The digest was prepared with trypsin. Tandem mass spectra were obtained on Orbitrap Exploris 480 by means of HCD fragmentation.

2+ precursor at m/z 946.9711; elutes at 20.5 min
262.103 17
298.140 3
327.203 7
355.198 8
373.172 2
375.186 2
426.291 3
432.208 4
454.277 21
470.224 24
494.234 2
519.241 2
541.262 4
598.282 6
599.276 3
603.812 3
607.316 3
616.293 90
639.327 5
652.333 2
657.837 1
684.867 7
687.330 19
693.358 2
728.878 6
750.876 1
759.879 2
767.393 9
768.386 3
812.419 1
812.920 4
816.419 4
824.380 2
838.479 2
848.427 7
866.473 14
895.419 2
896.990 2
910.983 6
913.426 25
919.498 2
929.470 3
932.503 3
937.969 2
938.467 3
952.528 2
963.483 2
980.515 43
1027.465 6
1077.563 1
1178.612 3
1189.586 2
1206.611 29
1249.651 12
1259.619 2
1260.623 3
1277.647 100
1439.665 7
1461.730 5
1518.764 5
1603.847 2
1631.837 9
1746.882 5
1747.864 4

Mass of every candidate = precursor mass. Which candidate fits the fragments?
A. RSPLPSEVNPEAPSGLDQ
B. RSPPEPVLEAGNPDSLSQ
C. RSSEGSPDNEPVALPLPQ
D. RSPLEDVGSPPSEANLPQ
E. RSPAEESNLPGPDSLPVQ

Answer A: RSPLPSEVNPEAPSGLDQ. Matched ions (b and y): 22 for A, 1 for B, 2 for C, 3 for D and 3 for E.

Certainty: confident
Fragment assignments:
262.103 y2
298.140 PEA internal
355.198 PSGL internal
373.172 SGLD internal
375.186 y3
432.208 y4
454.277 b4
470.224 PSGLD internal
519.241 y5
598.282 y6-H2O
603.812 b11²⁺
616.293 y6
639.327 b12²⁺
687.330 y7
750.876 b15-H2O²⁺
759.879 b15²⁺
816.419 b16²⁺
838.479 a8
866.473 b8
895.419 y9-H2O
913.426 y9
937.969 precursor-H2O²⁺
938.467 precursor-H2O²⁺ M+1
963.483 b9-NH3
980.515 b9
1027.465 y10
1077.563 b10
1178.612 a11
1189.586 b11-NH3
1206.611 b11
1249.651 a12
1260.623 b12-NH3
1277.647 b12
1439.665 y14
1461.730 b14
1518.764 b15
1603.847 a16
1631.837 b16